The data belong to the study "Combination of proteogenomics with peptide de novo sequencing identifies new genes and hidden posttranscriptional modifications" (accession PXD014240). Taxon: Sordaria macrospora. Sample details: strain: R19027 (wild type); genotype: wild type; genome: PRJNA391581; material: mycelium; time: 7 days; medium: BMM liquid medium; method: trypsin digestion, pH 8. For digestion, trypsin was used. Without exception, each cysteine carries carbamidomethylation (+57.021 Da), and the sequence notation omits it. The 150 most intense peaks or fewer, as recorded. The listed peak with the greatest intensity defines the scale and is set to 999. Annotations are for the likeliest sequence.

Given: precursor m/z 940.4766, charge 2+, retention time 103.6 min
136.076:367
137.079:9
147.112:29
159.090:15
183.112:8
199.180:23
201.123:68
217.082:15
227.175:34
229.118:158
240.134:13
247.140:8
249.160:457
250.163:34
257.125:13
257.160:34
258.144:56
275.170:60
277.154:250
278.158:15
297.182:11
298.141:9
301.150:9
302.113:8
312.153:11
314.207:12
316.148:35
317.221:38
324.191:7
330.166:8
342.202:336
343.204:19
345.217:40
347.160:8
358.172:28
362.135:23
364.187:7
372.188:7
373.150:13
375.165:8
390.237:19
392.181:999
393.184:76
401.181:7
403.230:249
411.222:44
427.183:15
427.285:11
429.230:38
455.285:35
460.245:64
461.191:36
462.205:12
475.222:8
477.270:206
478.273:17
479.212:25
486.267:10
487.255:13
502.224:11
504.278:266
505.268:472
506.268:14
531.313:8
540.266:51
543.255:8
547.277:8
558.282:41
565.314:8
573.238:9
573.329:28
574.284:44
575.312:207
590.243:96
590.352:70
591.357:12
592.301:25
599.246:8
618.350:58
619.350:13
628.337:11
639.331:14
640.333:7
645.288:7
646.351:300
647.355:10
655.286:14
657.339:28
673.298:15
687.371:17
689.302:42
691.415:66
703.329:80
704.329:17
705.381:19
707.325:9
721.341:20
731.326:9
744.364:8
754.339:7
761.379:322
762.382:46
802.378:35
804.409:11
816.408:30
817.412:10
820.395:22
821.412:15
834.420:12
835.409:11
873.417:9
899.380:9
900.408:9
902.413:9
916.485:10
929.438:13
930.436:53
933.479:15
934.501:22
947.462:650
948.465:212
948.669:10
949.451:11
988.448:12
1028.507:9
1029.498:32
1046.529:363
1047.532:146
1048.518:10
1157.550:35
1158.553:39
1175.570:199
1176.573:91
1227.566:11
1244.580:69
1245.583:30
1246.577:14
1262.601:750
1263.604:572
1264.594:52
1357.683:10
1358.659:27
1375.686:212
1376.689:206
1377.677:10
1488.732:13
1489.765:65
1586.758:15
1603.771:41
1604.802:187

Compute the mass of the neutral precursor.
Mass (neutral) 1878.939 Da, computed as (m/z − 1.00728) × 2.

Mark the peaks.
y1: 147.11
y2: 275.17
y4: 403.23
y5: 504.28
y6: 575.31
y7: 646.35
y8: 761.38
y9: 947.46
y10: 1046.53
y11: 1175.57
y12: 1262.60
y13: 1375.69
b2: 277.15
b3: 392.18
b4: 505.27
b5: 618.35
b6: 705.38
b7: 834.42
y2-H2O: 257.16
y2-NH3: 258.14
y5-H2O: 486.27
y6-NH3: 558.28
y7-H2O: 628.34
y8-H2O^2: 372.19
y9-H2O: 929.44
y9-NH3: 930.44
y10-H2O: 1028.51
y10-NH3: 1029.50
y11-H2O: 1157.55
y12-H2O: 1244.58
y13-H2O: 1357.68
y15-NH3: 1586.76
b4-H2O: 487.26
b6-H2O: 687.37
b7-H2O: 816.41
b12-H2O: 1358.66
a2: 249.16
a3: 364.19
a4: 477.27
a5: 590.35
int(LS-H2O): 183.11
int(LL-CO): 199.18
int(LS): 201.12
int(SE): 217.08
int(LL): 227.18
int(ID): 229.12
int(GAQ): 257.13
int(SEV-H2O): 298.14
int(AATG): 301.15
int(WD): 302.11
int(LSE-H2O): 312.15
int(LLS): 314.21
int(SEV): 316.15
int(LSE): 330.17
int(IDL): 342.20
int(TGAQ): 358.17
int(WDA): 373.15
int(VWD): 401.18
int(IDLL): 455.29
immonium Y: 136.08
immonium W: 159.09
immonium Y 13C: 137.08
a2 13C: 250.16
b2 13C: 278.16
int(IDL) 13C: 343.20
b3 13C: 393.18
a4 13C: 478.27
b4 13C: 506.27
a5 13C: 591.36
b5 13C: 619.35
y7 13C: 647.36
y8 13C: 762.38
b7-H2O 13C: 817.41
y9 13C: 948.47
y10 13C: 1047.53
y11-H2O 13C: 1158.55
y11 13C: 1176.57
y12-H2O 13C: 1245.58
y12-H2O 13C2: 1246.58
y12 13C: 1263.60
y13 13C: 1376.69

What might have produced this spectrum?
YIDLLSEVWDAATGAQK - 99%

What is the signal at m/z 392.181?
The ion b3 accounts for m/z 392.181: the first 3 residues (YID), charge 1+.